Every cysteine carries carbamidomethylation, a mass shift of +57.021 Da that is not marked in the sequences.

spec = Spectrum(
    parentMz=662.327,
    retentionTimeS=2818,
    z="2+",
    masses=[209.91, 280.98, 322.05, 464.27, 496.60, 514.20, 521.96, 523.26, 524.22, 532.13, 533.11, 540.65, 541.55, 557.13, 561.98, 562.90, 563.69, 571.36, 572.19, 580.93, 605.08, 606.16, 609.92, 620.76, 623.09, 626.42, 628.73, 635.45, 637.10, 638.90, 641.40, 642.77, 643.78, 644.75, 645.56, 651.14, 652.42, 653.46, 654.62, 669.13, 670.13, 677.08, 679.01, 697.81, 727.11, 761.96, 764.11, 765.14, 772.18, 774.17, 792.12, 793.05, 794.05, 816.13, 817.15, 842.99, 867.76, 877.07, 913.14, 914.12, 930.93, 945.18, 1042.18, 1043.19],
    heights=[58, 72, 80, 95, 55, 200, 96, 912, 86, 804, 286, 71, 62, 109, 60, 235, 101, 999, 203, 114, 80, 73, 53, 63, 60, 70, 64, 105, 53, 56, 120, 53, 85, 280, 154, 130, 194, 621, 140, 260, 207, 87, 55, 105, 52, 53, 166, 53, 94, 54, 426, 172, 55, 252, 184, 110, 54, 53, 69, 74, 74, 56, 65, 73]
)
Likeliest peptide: YDTQFHPLFR, firm, 99%
Formula: C63H86N16O16 | Neutral mass: 1322.639 Da
Ion assignments: [(322.05, "y2"), (532.13, "y4"), (669.13, "y5"), (816.13, "y6"), (523.26, "y8²⁺"), (580.93, "y9²⁺"), (792.12, "b6"), (637.10, "b5-H2O"), (774.17, "b6-H2O"), (764.11, "a6"), (514.20, "y4-H2O or y8-H2O²⁺"), (653.46, "precursor-H2O²⁺"), (533.11, "y4 M+1"), (793.05, "b6 M+1")]

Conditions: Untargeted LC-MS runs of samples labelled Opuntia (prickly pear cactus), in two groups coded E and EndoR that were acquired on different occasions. Enzyme: trypsin. Ion dissociation was performed by CID. The fragment scans are low resolution (about ±0.5 m/z).